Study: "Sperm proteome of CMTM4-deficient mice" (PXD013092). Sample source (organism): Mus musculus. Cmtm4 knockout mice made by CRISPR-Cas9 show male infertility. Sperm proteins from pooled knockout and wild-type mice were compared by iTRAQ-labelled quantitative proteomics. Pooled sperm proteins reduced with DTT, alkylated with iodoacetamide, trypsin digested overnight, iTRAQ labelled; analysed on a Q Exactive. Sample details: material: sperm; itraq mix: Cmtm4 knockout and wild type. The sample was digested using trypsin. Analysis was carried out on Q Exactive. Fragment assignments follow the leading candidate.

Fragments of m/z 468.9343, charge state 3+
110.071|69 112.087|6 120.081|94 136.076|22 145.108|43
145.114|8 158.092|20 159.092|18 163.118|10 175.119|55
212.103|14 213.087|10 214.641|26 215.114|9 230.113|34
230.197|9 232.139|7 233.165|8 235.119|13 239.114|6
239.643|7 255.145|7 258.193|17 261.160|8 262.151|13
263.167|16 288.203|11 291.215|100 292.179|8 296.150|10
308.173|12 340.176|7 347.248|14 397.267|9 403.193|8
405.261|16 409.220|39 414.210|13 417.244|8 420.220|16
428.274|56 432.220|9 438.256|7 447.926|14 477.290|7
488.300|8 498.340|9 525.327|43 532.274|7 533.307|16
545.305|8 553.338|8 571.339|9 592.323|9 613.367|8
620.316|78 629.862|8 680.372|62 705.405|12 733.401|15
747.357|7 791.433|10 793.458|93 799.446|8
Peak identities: 291.215 -> y(1) +K[iTRAQ4plex], 428.274 -> y(2) +H, 214.641 -> y(2)^2, 525.327 -> y(3) +P, 263.167 -> y(3)^2, 308.173 -> b(1) +[iTRAQ4plex]-Y, 409.220 -> b(2) +T, 620.316 -> b(4) +PN, 733.401 -> b(5) +I, 592.323 -> a(4), 705.405 -> a(5), 212.103 -> internal PN, 233.165 -> internal IF-CO, 235.119 -> internal PH, 261.160 -> internal IF, 110.071 -> imm H, 120.081 -> imm F, 136.076 -> imm Y, 145.108 -> intact tag
Leading candidate: [iTRAQ4plex]-YTPNIFPHK[iTRAQ4plex]
Certainty: very strong
Competing matches: -
Protein match: Inorganic pyrophosphatase 2, mitochondrial (Ppa2, Q91VM9); Location: 123-131; Protein's organism: Mus musculus; Neutral mass: 1403.781 Da; Residues whose order the peaks leave open: P3-N4